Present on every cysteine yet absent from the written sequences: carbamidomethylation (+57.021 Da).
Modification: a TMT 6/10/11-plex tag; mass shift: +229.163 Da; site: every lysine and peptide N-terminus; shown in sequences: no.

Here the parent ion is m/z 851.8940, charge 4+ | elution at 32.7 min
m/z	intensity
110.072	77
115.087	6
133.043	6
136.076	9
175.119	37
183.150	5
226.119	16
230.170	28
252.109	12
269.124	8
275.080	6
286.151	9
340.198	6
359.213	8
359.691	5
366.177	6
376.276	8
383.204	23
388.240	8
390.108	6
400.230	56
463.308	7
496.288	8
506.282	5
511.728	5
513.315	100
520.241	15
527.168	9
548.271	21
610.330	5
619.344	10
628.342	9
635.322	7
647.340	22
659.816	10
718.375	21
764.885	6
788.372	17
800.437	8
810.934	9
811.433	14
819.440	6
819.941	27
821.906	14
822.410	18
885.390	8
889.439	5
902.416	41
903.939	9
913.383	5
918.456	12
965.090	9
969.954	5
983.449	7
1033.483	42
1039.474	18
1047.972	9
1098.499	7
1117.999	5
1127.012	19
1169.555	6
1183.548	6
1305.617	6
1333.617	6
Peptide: GTCVAAEDQ(+0.98)RPINYCETGLHNCDIPQR
Match confidence: 95%
Lower-ranked matches: none in contention
Formula: C137[13C]4H223N42[15N]O49S3
Monoisotopic mass: 3403.5546 Da
Mass error: -2.3 ppm
Intensity explained: 80%
Bond coverage: 20 of 26
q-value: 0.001
Organism: Mus musculus
Precursor neutral mass: 3403.547 Da
Residues the ladder does not order: G1-T2, A6-E7, Q9-R10, P11-I12, Y14-C15, P25-Q26
Identified fragments:
- 513.315: y(4)+
- 110.072: imm. H
- 400.230: y(3)+
- 1033.483: b(8)+
- 902.416: y(7)+
- 175.119: y(1)+
- 230.170: intact tag
- 383.204: y(3)-NH3+
- 647.340: b(4)+
- 718.375: b(5)+
- 548.271: b(3)+
- 1127.012: b(18)++
- 822.410: b(13)++ isotope
- 1039.474: y(8)+
- 788.372: y(6)+
- 226.119: int PQ
- 520.241: y(8)++
- 821.906: b(13)++
- 918.456: b(7)+
- 252.109: int HN
- 659.816: b(10)++
- 619.344: a(4)+
- 136.076: imm. Y
- 527.168: int HNCD
- 286.151: y(2)-NH3+
- 628.342: y(5)+
- 1047.972: b(16)++
- 388.240: b(2)+
- 496.288: y(4)-NH3+
- 885.390: y(7)-NH3+
- 1098.499: b(17)++
- 983.449: b(15)++
- 133.043: imm. C(cam)
- 764.885: b(12)++
- 275.080: int NC
- 390.108: int NCD
- 1183.548: b(19)++
- 1117.999: b(18)-H2O++
- 610.330: y(5)-H2O+
- 511.728: y(8)-NH3++

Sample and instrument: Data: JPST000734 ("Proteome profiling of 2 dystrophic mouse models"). Sample from Mus musculus. Conditions of this sample: strain: C57BL/6 background; material: tibialis anterior muscle; health: mixed: healthy and Duchenne muscular dystrophy models; time: 80 weeks of age; multiplexed genotypes: wild type, mdx, mdx52 (3 mice each); fraction: IEF fraction 47. Cleaved with trypsin. Data were collected with HCD fragmentation on Q Exactive.